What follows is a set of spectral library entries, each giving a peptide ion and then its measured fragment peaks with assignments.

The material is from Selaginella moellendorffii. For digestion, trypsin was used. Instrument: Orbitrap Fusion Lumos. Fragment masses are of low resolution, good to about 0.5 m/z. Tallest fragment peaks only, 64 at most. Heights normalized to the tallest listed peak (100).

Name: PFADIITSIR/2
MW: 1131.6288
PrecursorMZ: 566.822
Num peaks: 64
217.1 14
233.2 8
245.1 12
261.2 10
316.3 15 b3+
375.3 9 y3+
431.3 29 b4+
432.3 5 b4+ isotope
453.1 6
476.4 34 y4+
477.5 6 y4+ isotope
510.0 11
510.8 5
516.4 11 a5+
517.4 5
524.5 8
526.5 5 b5-H2O+
540.1 5
541.1 5
543.4 11
544.4 31 b5+
545.3 29
546.3 14
547.4 7
548.5 11
549.4 15
551.6 7
552.5 9
553.7 6
555.3 5
556.2 6
557.6 95 precursor-H2O++
558.4 36
589.5 60 y5+
590.5 19 y5+ isotope
657.5 15 b6+
658.5 7 b6+ isotope
669.7 9
671.5 16
672.5 8
676.5 8
677.7 5
702.6 35 y6+
703.6 7 y6+ isotope
719.2 13
743.7 10
758.4 13 b7+
784.6 7
791.7 20
792.7 12
817.7 35 y7+
818.7 12 y7+ isotope
845.2 5
850.6 6
871.6 64 y8-NH3+
872.6 37 y8-NH3+ isotope
873.6 13
888.7 100 y8+
889.7 49 y8+ isotope
904.7 21
905.8 15
920.8 15
1035.9 19 y9+
1036.8 13 y9+ isotope
Certainty: confident

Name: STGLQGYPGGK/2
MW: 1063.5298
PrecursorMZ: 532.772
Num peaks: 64
221.2 5
331.3 11 a4+
353.7 6
355.2 6
358.3 43 y4+
359.3 18 b4+
369.2 6
410.6 5
417.4 5
426.4 9
438.9 9 y9++
451.3 7
454.4 66
456.8 10
461.4 5
469.6 7
470.4 5
473.3 20
483.0 7
484.1 6
487.3 20 b5+
489.3 6
492.4 12
500.4 8
501.7 13
502.4 7
506.6 6
509.4 6
510.7 7
514.1 8
515.1 22
515.9 9
520.6 6
521.4 16 y5+
522.6 20
523.7 80 precursor-H2O++
524.4 100
525.6 5
526.4 7 b6-H2O+
542.4 5
574.4 25
575.4 6
578.4 59 y6+
579.5 18 y6+ isotope
593.3 13
624.5 12
671.5 9
672.5 7
674.7 5
678.7 7
689.4 16 b7-H2O+ or y7-NH3+
690.5 14
706.5 56 y7+
707.5 40
708.5 10
711.5 32
713.8 18
737.6 11
802.6 12
819.6 6 y8+
851.6 17
876.7 37 y9+
877.7 16 y9+ isotope
907.8 5
Certainty: confident

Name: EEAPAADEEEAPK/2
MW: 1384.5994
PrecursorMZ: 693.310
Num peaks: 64
480.3 10 b5-H2O+ or y9++
528.9 71 y10++
551.3 15 b6-H2O+
564.5 32 y11++
580.0 10
593.7 9
625.4 8
633.5 12
634.6 8
635.9 18
638.9 9
639.7 7
644.1 17
645.0 17
646.4 13
647.9 15
649.0 9
650.1 11
651.5 7
653.7 8
656.2 9
658.6 16
659.4 11
660.2 15
661.0 25
662.0 16
663.1 18
664.0 12
665.0 10
666.7 12
667.3 9
668.2 8
669.1 11
670.6 12
671.6 11
672.5 24
673.7 11
675.1 45
675.9 38
676.7 28
678.3 23
679.7 11
680.6 28
681.7 29
682.4 17
683.6 66
684.7 100 precursor-H2O++
685.4 17
702.3 9 y6+
709.7 7
796.5 15
812.5 7
813.5 12 b8+
817.4 32 y7+
818.6 9 y7+ isotope
823.5 7
888.6 19 y8+
889.5 10 y8+ isotope
894.3 11
915.7 9
918.8 10
922.7 8
1056.7 34 y10+
1057.9 11
Certainty: confident